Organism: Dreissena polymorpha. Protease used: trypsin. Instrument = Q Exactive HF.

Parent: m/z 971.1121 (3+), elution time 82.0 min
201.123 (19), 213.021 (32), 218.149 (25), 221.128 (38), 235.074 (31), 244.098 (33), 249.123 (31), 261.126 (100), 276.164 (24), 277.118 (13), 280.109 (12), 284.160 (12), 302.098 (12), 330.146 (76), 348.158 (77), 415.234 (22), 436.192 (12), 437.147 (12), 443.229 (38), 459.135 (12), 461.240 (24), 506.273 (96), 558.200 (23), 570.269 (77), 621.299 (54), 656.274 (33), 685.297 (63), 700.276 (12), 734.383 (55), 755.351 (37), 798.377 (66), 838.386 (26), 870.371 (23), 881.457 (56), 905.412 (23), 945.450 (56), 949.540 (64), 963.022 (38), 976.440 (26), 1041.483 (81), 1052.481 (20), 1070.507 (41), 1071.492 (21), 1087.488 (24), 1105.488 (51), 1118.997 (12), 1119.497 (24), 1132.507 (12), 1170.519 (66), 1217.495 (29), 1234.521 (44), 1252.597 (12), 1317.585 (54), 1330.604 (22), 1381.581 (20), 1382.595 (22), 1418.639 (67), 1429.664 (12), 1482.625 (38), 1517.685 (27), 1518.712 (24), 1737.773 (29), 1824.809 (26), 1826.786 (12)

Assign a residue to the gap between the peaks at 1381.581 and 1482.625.
The distance between the peaks is 101.044, which fits the residue mass of threonine (T), 101.048.

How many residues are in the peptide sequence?
It contains 24 residues.

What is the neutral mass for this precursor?
Evaluating 3 × (m/z − 1.00728) gives 2910.314 Da.

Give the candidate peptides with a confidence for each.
{"IM(ox)SIVDPNHSGYVTFEC(cam)FLDFM(ox)TR": "99%"}

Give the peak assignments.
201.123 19 unknown
213.021 32 unknown
218.149 25 unknown
221.128 38 unknown
235.074 31 unknown
244.098 33 unknown
249.123 31 unknown
261.126 100 b2
276.164 24 y2
277.118 13 unknown
280.109 12 unknown
284.160 12 b3-CH4SO
302.098 12 unknown
330.146 76 b3-H2O
348.158 77 b3
415.234 22 unknown
436.192 12 PNHS internal
437.147 12 FEC(cam) internal
443.229 38 b4-H2O
459.135 12 unknown
461.240 24 b4
506.273 96 y4-CH4SO
558.200 23 unknown
570.269 77 y4
621.299 54 y5-CH4SO
656.274 33 PNHSGY internal
685.297 63 y5
700.276 12 unknown
734.383 55 y6-CH4SO
755.351 37 unknown
798.377 66 y6
838.386 26 unknown
870.371 23 unknown
881.457 56 unknown
905.412 23 unknown
945.450 56 y7
949.540 64 unknown
963.022 38 unknown
976.440 26 unknown
1041.483 81 y8-CH4SO
1052.481 20 unknown
1070.507 41 unknown
1071.492 21 unknown
1087.488 24 unknown
1105.488 51 y8
1118.997 12 y18(2+)
1119.497 24 y18(2+) 13C
1132.507 12 unknown
1170.519 66 y9-CH4SO
1217.495 29 y9-NH3
1234.521 44 y9
1252.597 12 unknown
1317.585 54 y22-NH3(2+)
1330.604 22 b12
1381.581 20 y10
1382.595 22 y10 13C
1418.639 67 y11-CH4SO
1429.664 12 b13
1482.625 38 y11
1517.685 27 unknown
1518.712 24 unknown
1737.773 29 unknown
1824.809 26 y15-CH4SO
1826.786 12 unknown

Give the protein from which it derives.
F-actin cross-linking protein (DPMN_090261, A0A9D4KXE1), residues 793 to 816.

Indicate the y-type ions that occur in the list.
y2, y4, y5, y6, y7, y8, y9, y10, y11 and y18.

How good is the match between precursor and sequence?
The theoretical m/z is 971.1082, which gives an error of +4.0 ppm.

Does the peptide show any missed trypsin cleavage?
No missed sites.